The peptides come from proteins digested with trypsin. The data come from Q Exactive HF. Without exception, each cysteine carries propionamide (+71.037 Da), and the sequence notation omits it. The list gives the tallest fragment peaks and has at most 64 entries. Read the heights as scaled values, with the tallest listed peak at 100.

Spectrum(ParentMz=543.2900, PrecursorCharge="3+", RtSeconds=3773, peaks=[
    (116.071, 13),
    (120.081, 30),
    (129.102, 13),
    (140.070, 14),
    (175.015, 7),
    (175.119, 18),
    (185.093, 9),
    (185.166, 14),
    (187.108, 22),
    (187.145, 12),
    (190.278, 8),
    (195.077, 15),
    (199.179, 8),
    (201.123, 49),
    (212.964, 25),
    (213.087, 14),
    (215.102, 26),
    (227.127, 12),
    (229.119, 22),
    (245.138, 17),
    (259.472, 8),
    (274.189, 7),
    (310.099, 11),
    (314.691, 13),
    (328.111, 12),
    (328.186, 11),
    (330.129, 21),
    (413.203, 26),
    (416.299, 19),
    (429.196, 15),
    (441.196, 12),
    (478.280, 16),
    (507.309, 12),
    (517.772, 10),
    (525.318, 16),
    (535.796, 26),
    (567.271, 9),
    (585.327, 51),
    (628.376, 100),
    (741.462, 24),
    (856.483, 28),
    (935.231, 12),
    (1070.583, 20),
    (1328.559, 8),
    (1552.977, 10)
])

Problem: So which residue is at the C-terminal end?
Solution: R, that is, arginine.

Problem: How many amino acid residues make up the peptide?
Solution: 14 residues.

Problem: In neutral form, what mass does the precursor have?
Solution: 1626.848 Da, the result of (m/z minus 1.00728) times 3.

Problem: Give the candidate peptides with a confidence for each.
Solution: ETDIVDVDIPDKLR (prob. 99%)

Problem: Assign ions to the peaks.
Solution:
175.119	y1
187.108	internal VD-CO
201.123	internal DI-CO
213.087	b2-H2O
215.102	internal VD
229.119	internal DI
314.691	y5^2
328.111	b3-H2O
328.186	internal DIV
330.129	internal DVD
416.299	y3
429.196	internal VDVD
441.196	b4-H2O
478.280	y8^2
535.796	y9^2
585.327	y10^2
628.376	y5
741.462	y6
856.483	y7
1070.583	y9

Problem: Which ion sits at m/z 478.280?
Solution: m/z 478.280 is y8^2: the last 8 residues (VDIPDKLR), charge 2+.

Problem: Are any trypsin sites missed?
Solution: Missed cleavages: 1; C-terminal to K12.

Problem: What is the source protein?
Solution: ATP-binding cassette sub-family C member 6 (ABCC6, G5E626), residues 1052 to 1065.